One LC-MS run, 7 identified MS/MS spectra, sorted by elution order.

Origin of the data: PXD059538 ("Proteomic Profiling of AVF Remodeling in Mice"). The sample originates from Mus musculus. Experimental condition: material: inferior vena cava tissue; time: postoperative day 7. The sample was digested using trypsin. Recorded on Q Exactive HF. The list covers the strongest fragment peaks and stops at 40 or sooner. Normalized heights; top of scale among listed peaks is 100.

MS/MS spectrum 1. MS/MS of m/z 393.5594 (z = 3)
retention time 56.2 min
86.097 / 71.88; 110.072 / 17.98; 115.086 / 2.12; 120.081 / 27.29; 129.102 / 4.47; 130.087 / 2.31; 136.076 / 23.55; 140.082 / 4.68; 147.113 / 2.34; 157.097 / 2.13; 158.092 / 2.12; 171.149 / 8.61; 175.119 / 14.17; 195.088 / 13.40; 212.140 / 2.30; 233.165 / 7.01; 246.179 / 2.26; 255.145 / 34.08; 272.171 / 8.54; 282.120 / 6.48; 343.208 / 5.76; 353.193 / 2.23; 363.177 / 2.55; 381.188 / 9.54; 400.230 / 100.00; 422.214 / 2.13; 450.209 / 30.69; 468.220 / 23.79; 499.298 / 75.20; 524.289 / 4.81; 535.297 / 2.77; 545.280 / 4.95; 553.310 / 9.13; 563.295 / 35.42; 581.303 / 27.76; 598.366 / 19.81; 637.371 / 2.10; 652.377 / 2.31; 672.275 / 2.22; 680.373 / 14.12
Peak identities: 175.119 -> y1, 272.171 -> y2, 343.208 -> y3, 400.230 -> y4, 499.298 -> y5, 598.366 -> y6, 195.088 -> b2, 282.120 -> b3, 381.188 -> b4, 468.220 -> b5, 581.303 -> b6, 680.373 -> b7, 158.092 -> y1-NH3, 255.145 -> y2-NH3, 363.177 -> b4-H2O, 450.209 -> b5-H2O, 563.295 -> b6-H2O, 353.193 -> a4, 553.310 -> a6, 652.377 -> a7, 129.102 -> int(VG-CO), 157.097 -> int(VG), 86.097 -> L/I immonium, 110.072 -> H immonium
Hits:
1) HGSVSIVVGAPR (firm, 99%)
Chemical formula: C51H87N17O15 | Mass error: -0.3 ppm | From protein: Integrin alpha-IIb (Itga2b, Q9QUM0) | Location: 61-72 | Order taken from the database: H1-G2

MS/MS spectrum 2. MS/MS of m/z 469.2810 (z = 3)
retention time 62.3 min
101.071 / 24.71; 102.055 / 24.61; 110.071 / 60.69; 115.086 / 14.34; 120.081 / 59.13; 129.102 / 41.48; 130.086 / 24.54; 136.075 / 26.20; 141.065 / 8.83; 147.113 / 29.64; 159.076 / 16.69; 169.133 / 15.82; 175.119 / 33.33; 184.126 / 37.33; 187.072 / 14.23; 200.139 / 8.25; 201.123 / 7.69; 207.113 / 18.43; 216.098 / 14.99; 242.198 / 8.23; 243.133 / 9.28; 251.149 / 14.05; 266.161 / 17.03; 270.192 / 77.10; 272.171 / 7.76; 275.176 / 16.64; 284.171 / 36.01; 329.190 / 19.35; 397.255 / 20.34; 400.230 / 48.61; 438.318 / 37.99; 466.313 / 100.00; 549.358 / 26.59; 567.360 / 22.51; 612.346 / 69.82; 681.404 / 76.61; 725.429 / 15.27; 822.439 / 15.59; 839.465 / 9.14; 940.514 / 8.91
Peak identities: 147.113 -> y1, 284.171 -> y2, 397.255 -> y3, 612.346 -> y5, 725.429 -> y6, 839.465 -> y7, 940.514 -> y8, 270.192 -> b2, 184.126 -> b3^2, 466.313 -> b4, 567.360 -> b5, 681.404 -> b6, 129.102 -> y1-H2O, 130.086 -> y1-NH3, 266.161 -> y2-H2O, 822.439 -> y7-NH3, 175.119 -> b3-H2O^2, 275.176 -> b5-H2O^2, 242.198 -> a2, 438.318 -> a4, 201.123 -> int(VT), 216.098 -> int(TN), 251.149 -> int(LH), 101.071 -> Q immonium, 110.071 -> H immonium
Hits:
1) RIPVTNLSQLHK (firm, 99%)
Chemical formula: C62H108N20O17 | Mass error: +0.7 ppm | From protein: Receptor-type tyrosine-protein phosphatase eta (Ptprj, Q64455) | Location: 202-213 | Order taken from the database: R1-I2, S8-Q9

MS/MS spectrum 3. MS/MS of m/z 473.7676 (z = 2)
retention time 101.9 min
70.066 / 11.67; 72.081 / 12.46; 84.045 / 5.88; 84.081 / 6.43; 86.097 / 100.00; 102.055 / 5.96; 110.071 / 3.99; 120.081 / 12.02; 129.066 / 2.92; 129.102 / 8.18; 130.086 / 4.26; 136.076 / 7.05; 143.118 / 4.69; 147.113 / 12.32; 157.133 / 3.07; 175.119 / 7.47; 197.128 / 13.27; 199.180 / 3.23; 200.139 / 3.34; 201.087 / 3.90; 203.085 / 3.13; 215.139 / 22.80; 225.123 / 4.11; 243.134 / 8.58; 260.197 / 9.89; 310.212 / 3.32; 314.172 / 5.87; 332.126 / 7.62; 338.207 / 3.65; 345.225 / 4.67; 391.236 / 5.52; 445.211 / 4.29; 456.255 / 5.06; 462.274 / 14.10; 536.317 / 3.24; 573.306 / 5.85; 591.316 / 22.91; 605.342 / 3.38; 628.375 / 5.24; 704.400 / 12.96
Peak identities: 147.113 -> y1, 260.197 -> y2, 391.236 -> y3, 462.274 -> y4, 591.316 -> y5, 704.400 -> y6, 243.134 -> b2, 129.102 -> y1-H2O, 130.086 -> y1-NH3, 573.306 -> y5-H2O, 225.123 -> b2-H2O, 338.207 -> b3-H2O, 102.055 -> a1, 215.139 -> a2, 201.087 -> int(EA), 203.085 -> int(AM), 314.172 -> int(IEA), 332.126 -> int(EAM), 445.211 -> int(IEAM), 84.045 -> E-H2O immonium, 84.081 -> K-NH3 immonium, 86.097 -> L/I immonium
Hits:
1) ELIEAMLK (firm, 99%)
Chemical formula: C42H75N9O13S | Mass error: +0.2 ppm | From protein: Lysosome membrane protein 2 (Scarb2, O35114) | Location: 154-161 | Order taken from the database: E1-L2

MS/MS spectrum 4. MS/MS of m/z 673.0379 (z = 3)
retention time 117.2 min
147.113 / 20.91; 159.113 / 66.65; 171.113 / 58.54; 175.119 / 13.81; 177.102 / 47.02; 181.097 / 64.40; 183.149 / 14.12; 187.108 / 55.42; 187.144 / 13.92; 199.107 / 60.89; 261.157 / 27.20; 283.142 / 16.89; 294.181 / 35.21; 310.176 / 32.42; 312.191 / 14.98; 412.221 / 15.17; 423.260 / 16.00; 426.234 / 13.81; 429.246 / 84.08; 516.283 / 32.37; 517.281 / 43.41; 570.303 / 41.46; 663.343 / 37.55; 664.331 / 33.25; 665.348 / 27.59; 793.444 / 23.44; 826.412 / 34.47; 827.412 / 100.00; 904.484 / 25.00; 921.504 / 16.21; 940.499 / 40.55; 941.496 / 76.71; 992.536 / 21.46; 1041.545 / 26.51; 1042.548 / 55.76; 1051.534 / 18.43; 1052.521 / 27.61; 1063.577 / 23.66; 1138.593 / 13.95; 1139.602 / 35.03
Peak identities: 147.113 -> y1, 310.176 -> y2, 423.260 -> y3, 793.444 -> y7, 921.504 -> y8, 992.536 -> y9, 1063.577 -> y10, 187.108 -> b2, 904.484 -> y8-NH3, 159.113 -> a2, 426.234 -> int(PISQ)
Hits:
1) SVLPISQTQAAQEGALLYK (good, 90%)
Chemical formula: C90H149N23O29 | Mass error: +1.3 ppm | From protein: Protein 4.2 (Epb42, P49222) | Location: 226-244 | Order taken from the database: S1-V2, L3-Q9, E13-L16

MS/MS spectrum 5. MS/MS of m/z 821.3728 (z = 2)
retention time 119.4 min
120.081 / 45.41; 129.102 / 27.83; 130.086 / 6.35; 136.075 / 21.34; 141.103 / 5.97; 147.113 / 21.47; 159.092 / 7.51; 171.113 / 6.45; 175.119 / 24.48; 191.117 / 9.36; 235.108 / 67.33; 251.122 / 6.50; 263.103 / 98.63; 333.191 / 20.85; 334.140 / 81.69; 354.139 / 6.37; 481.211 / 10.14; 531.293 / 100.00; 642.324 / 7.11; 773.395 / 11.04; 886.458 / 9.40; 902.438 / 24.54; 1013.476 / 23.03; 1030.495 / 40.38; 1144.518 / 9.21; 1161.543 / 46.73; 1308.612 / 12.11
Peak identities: 147.113 -> y1, 333.191 -> y2, 531.293 -> y4, 773.395 -> y6, 902.438 -> y7, 1030.495 -> y8, 1161.543 -> y9, 1308.612 -> y10, 263.103 -> b2, 334.140 -> b3, 481.211 -> b4, 129.102 -> y1-H2O, 130.086 -> y1-NH3, 642.324 -> y5-NH3, 1013.476 -> y8-NH3, 1144.518 -> y9-NH3, 235.108 -> a2, 120.081 -> F immonium, 159.092 -> W immonium
Hits:
1) DFAFMQENQPTWK (firm, 99%)
Chemical formula: C75H104N18O22S | Mass error: +1.0 ppm | From protein: Multimerin-1 (Mmrn1, B2RPV6) | Location: 426-438 | Order taken from the database: D1-F2, N8-Q9, P10-T11

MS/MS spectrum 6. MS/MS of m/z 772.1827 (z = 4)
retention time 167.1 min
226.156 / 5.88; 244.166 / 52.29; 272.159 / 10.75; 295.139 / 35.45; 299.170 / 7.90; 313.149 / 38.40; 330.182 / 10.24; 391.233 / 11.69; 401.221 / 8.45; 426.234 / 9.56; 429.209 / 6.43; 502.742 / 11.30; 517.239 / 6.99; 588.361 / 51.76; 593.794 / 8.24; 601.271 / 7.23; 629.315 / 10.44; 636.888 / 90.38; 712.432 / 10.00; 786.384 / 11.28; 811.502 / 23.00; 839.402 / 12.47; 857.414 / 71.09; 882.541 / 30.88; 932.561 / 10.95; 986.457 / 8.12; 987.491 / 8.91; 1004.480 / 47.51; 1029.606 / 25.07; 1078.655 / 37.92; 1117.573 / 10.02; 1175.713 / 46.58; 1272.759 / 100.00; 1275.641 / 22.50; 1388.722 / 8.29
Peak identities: 244.166 -> y2, 712.432 -> y7, 811.502 -> y8, 882.541 -> y9, 1078.655 -> y11, 1175.713 -> y12, 588.361 -> y12^2, 1272.759 -> y13, 636.888 -> y13^2, 517.239 -> b5, 786.384 -> b8, 857.414 -> b9, 1004.480 -> b10, 1117.573 -> b11, 1275.641 -> b13, 1388.722 -> b14, 226.156 -> y2-H2O, 932.561 -> y19-H2O^2, 839.402 -> b9-H2O, 272.159 -> int(LSA), 295.139 -> int(PSQ-H2O), 299.170 -> int(NAL), 313.149 -> int(PSQ), 391.233 -> int(PPPV), 426.234 -> int(LPSQ)
Hits:
1) FGPSQTPAAFLSALLPSQPPPVAVNALGLPK (good, 90%)
Chemical formula: C145H229N35O39 | Mass error: +0.2 ppm | From protein: Palladin (Palld, Q9ET54) | Location: 852-882 | Order taken from the database: F1-Q5, T6-A8, S12-A13, L15-Q18, P21-V22, N25-L29, P30-K31

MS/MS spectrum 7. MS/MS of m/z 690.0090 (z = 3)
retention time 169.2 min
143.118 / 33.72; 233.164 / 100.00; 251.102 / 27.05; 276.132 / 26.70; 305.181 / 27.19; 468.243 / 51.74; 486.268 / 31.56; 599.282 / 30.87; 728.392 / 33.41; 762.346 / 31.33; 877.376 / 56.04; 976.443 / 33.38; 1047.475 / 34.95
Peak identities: 305.181 -> y3, 468.243 -> y4, 599.282 -> y5, 762.346 -> y6, 877.376 -> y7, 976.443 -> y8, 1047.475 -> y9, 728.392 -> b7-H2O, 233.164 -> a2, 276.132 -> int(FQ)
Hits:
1) FIGLESVFQAVDYMYTGK (good, 90%)
Chemical formula: C97H142N20O28S | Mass error: +1.4 ppm | From protein: Prostaglandin reductase-3 (Ptgr3, Q8BGC4) | Location: 343-360 | Order taken from the database: F1-Q9, T16-K18